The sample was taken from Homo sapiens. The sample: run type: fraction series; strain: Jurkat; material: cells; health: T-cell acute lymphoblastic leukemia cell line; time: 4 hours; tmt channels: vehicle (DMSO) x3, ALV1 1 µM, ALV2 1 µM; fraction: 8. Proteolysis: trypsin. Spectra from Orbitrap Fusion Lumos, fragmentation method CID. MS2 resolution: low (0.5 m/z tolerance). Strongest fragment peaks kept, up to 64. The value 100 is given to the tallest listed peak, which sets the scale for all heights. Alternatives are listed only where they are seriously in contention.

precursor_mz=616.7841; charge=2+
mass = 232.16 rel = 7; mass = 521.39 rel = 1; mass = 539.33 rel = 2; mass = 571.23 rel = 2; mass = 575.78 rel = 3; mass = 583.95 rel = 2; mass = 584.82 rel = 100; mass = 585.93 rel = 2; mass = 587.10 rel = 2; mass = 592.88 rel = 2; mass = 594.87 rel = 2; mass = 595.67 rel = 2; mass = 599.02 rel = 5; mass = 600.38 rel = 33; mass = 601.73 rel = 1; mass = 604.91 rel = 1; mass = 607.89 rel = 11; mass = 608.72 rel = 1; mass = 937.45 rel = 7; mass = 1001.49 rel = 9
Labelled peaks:
| m/z | ion |
|---|---|
| 232.16 | y2 |
| 607.89 | precursor-H2O^2+ |
| 1001.49 | b6 |
Assignment: [TMT6plex]-TFC[Carbamidomethyl]TM[Oxidation]DGR (90%)
Bond coverage: 1 of 7
From protein: Probable ATP-dependent RNA helicase DHX40 (DHX40, Q8IX18)
Organism: Homo sapiens
Neutral mass: 1231.554 Da
Order not shown by the fragments: T1-D6, G7-R8